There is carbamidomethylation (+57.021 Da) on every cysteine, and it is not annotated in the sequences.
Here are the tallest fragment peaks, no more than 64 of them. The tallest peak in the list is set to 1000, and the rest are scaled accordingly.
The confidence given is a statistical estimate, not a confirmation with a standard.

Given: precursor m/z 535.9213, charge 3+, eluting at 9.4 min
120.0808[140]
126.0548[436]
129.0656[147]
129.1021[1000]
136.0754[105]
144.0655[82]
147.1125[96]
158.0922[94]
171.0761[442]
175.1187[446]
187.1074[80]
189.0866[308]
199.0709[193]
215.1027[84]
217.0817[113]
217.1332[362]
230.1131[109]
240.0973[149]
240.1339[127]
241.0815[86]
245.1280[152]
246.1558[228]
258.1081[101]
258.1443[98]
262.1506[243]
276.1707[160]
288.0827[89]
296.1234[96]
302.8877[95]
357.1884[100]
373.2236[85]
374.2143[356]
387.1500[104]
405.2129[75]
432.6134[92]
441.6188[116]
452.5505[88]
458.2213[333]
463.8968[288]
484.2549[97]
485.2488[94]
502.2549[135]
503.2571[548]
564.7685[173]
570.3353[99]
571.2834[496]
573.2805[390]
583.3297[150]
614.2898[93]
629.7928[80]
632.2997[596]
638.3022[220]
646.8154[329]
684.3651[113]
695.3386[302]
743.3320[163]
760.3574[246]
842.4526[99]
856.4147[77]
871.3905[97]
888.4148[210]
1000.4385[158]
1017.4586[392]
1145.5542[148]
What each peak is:
175.1187: y1 +R
246.1558: y2 +A
374.2143: y3 +Q
503.2571: y4 +E
632.2997: y5 +E
760.3574: y6 +Q
888.4148: y7 +Q
1017.4586: y8 +E
1145.5542: y9 +K
573.2805: y9^2
646.8154: y10^2 +F
695.3386: y11^2 +P
463.8968: y11^3
217.0817: b2 +ES
158.0922: y1-NH3
357.1884: y3-NH3
485.2488: y4-H2O
614.2898: y5-H2O
743.3320: y6-NH3
871.3905: y7-NH3
1000.4385: y8-NH3
564.7685: y9-NH3^2
638.3022: y10-NH3^2
199.0709: b2-H2O
296.1234: b3-H2O
571.2834: b5-H2O
189.0866: a2
217.1332: int. PF-CO
230.1131: int. EQ-CO
240.0973: int. EQ-H2O
240.1339: int. KE-H2O
245.1280: int. PF
258.1081: int. EQ
258.1443: int. KE
276.1707: int. FK
373.2236: int. PFK
387.1500: int. QEE
405.2129: int. FKE
120.0808: immonium F
Best hit: ESPFKEQQEEQAR
Match confidence: near certain, 99%
Molecular formula: C67H104N20O26
Calculated monoisotopic mass: 1604.7431 Da
Cleavages seen: 11 of 12
Organism: Mus musculus

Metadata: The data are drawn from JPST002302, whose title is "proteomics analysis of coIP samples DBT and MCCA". Species of origin: Mus musculus. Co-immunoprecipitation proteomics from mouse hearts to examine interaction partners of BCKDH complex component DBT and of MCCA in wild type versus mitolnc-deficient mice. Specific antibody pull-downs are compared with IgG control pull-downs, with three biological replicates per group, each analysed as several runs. The sample: treatment: IgG control pull-down. Proteolysis: trypsin. Setup: Q Exactive, HCD.